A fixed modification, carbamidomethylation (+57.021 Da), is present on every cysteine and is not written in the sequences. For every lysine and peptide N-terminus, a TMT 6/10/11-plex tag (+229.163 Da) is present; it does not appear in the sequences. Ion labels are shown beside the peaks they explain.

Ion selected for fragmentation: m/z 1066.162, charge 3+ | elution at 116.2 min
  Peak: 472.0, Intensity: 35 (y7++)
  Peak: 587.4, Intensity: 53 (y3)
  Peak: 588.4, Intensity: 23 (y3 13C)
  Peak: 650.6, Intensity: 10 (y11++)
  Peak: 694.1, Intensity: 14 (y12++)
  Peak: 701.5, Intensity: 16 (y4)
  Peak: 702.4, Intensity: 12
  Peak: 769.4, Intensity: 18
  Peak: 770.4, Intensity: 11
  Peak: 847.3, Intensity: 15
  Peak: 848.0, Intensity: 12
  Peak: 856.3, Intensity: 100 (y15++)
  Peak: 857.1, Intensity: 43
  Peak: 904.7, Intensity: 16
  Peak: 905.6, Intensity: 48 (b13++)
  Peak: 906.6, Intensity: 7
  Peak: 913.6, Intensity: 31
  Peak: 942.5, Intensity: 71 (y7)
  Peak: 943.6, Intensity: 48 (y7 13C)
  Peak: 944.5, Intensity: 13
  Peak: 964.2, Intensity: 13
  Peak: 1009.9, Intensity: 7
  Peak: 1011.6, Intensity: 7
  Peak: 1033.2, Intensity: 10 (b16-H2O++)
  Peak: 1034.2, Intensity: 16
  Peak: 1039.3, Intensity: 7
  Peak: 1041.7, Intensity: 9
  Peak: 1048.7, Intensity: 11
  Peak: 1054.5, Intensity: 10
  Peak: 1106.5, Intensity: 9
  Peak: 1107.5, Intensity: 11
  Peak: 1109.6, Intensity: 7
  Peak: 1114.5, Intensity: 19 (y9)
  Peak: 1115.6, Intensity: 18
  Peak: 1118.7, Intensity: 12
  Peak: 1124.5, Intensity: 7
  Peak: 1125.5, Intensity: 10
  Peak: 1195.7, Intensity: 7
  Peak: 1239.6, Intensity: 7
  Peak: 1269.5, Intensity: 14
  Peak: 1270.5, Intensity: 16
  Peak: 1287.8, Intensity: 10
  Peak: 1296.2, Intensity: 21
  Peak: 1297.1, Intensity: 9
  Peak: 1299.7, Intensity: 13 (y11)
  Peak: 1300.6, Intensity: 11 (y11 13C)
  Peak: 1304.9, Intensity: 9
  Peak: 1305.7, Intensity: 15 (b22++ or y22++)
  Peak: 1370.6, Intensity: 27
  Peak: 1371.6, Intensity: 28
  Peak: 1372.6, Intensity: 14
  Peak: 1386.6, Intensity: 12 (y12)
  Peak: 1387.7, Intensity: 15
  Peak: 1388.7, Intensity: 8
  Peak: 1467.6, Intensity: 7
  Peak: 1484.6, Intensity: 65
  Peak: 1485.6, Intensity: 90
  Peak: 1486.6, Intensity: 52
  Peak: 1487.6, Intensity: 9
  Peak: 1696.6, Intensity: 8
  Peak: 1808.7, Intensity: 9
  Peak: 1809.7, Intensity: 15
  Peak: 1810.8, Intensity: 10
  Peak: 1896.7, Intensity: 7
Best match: NDQDTW(kyn)DYTNPNLSGQGDPGSNPNK 0.30
Neutral mass: 3195.464 Da

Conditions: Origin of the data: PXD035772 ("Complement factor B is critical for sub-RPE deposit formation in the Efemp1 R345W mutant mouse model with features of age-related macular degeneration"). Species of origin: Mus musculus. Proteins were subjected to digestion with trypsin. Acquisition details: instrument Orbitrap Fusion Lumos, fragmentation CID. Fragment tolerance: 0.5 m/z.